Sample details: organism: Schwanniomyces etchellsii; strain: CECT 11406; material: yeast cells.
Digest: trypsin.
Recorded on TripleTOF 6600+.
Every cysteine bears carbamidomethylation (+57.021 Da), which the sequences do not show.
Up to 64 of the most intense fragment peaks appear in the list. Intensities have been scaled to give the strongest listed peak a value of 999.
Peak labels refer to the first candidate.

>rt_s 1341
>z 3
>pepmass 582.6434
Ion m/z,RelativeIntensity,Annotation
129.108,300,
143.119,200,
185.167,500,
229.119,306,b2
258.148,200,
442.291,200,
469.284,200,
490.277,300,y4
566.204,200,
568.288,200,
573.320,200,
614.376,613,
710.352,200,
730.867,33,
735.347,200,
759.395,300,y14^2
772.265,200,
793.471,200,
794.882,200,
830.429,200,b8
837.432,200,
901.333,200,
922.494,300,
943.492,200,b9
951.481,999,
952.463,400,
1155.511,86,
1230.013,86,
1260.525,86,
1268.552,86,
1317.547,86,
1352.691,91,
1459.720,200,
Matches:
* DLLGKSESIQNAAFPR (prob. 90%)
Mods: none
Chemical formula: C76H124N22O25
Calculated monoisotopic mass: 1744.9108 Da
Precursor mass error: -1.4 ppm
Intensity explained: 16%
Cleavages seen: 4 of 15
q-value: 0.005
Neutral mass: 1744.908 Da
Order not fixed by the main ion series: D1-L2, L3-S8, Q10-A12, A13-R16